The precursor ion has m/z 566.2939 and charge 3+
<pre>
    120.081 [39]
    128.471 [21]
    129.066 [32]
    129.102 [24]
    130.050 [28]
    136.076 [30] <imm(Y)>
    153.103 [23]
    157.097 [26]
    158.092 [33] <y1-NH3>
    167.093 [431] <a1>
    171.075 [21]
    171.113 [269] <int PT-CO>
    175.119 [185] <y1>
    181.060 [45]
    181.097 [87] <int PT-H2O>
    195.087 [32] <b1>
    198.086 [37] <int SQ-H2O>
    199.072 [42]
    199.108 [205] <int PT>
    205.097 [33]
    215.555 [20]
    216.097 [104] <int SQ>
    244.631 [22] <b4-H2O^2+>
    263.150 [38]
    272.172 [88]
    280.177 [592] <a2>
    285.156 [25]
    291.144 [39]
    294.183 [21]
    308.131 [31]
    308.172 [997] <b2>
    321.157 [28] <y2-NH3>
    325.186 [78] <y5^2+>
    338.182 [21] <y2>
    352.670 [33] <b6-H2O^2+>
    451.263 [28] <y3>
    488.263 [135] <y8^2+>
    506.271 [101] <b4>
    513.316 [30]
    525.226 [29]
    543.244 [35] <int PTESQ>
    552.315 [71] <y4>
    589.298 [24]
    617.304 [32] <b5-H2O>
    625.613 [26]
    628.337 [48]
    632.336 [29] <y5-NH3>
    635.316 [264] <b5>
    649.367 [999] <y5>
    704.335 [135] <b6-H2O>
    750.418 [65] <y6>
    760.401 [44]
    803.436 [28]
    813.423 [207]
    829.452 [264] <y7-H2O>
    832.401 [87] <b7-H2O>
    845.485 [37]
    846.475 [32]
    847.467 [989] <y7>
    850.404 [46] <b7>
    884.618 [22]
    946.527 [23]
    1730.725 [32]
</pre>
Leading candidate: [Carbamidomethyl]-HLPTESQPTPTLYR (weak) / H[Carbamidomethyl]LPTESQPTPTLYR (very weak)
The site of the modification is ambiguous.

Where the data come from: In terms of species, the sample is from Verticillium dahliae JR2. The digesting enzyme was trypsin. Mass spectrometer used: Q Exactive HF. Peaks come from MaxQuant's processed lists, in which most multiply charged fragments are given as 1+.